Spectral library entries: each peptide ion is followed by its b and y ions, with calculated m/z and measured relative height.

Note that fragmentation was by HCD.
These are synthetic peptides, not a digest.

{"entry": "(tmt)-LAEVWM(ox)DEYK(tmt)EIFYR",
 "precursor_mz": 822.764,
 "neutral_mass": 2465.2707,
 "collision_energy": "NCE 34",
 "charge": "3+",
 "peakList": [[175.12,38,"y1"],[338.18,7,"y2"],[343.25,33,"b1"],[414.29,17,"b2"],[485.25,10,"y3"],[542.82,5,"y6++"],[543.33,43,"b3"],[598.33,21,"y4"],[624.35,29,"y7++"],[642.40,40,"b4"],[688.87,100,"y8++"],[727.38,5,"y5"],[746.39,10,"y9++"],[828.48,17,"b5"],[870.46,2,"b10++"],[912.95,2,"y11++"],[934.98,10,"b11++"],[962.48,5,"y12++"],[991.52,7,"b12++"],[1027.00,5,"y13++"],[1062.52,7,"y14++"],[1065.06,2,"b13++"],[1084.64,2,"y6"],[1090.54,7,"b7"],[1146.59,5,"b14++"],[1219.59,2,"b8"]]}

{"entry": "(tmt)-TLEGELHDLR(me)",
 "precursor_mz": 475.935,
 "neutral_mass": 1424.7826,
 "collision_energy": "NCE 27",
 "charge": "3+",
 "peakList": [[189.13,6,"y1"],[277.66,81,"y4++"],[302.22,67,"y2"],[331.22,5,"b1"],[334.20,63,"y5++"],[398.72,4,"y6++"],[417.25,56,"y3"],[427.23,26,"y7++"],[444.30,15,"b2"],[491.75,3,"y8++"],[505.28,17,"b7++"],[548.29,2,"y9++"],[554.30,78,"y4"],[562.79,67,"b8++"],[573.34,30,"b3"],[619.33,3,"b9++"],[630.37,25,"b4"],[667.39,17,"y5"],[759.41,100,"b5"],[853.45,5,"y7"],[872.49,37,"b6"]]}

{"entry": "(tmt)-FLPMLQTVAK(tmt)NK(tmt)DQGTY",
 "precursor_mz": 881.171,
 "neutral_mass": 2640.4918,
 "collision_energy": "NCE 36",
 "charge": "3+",
 "peakList": [[182.08,2,"y1"],[377.24,100,"b1"],[490.32,77,"b2"],[706.40,3,"y8++"],[718.42,18,"b4"],[741.92,6,"y9++"],[791.45,3,"y10++"],[794.49,5,"b10++"],[831.50,10,"b5"],[841.98,4,"y11++"],[851.51,2,"b11++"],[906.01,4,"y12++"],[940.49,4,"y6"],[959.56,5,"b6"],[962.55,4,"y13++"],[1054.54,8,"y7"],[1060.61,3,"b7"],[1076.60,20,"y15++"],[1133.14,4,"y16++"],[1159.67,2,"b8"],[1230.71,1,"b9"]]}